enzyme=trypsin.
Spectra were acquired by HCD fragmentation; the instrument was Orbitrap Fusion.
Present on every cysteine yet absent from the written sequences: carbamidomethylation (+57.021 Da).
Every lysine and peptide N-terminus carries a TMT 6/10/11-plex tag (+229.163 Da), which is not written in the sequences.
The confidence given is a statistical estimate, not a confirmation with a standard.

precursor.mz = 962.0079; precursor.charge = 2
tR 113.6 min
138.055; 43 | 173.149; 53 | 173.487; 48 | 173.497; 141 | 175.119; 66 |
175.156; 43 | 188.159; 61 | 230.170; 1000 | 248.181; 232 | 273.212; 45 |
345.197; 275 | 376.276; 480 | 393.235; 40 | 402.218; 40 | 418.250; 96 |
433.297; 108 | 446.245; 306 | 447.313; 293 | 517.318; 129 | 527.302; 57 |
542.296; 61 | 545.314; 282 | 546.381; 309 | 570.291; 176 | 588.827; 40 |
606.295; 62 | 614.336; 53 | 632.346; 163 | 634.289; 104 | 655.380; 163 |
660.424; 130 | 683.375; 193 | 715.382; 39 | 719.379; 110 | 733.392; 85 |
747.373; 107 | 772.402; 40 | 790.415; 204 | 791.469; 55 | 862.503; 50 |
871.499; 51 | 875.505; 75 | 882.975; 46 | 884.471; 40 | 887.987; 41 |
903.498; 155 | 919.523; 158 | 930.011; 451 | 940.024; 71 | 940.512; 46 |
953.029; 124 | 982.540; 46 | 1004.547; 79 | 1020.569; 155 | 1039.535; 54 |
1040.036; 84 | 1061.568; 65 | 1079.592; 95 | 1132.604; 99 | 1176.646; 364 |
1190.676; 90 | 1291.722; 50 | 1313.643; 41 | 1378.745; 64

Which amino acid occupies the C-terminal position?
Lysine [K].

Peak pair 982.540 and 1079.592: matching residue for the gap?
Delta = 97.052; match: proline (P) (residue mass 97.053).

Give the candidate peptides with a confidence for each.
* PM(ox)CIPPSYADLGK (prob. 85%)
* P(ox)MCIPPSYADLGK (prob. 10%)
Too few site-determining ions to place the modification firmly.

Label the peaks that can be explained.
230.170 (cleaved tag); 376.276 (y1); 433.297 (y2); 546.381 (y3); 570.291 (b3-CH4SO); 588.827 (y9++); 606.295 (a3); 634.289 (b3); 683.375 (b4-CH4SO); 719.379 (a4); 747.373 (b4); 930.011 (prec-CH4SO++); 982.540 (y7); 1079.592 (y8); 1176.646 (y9); 1313.643 (b10-CH4SO)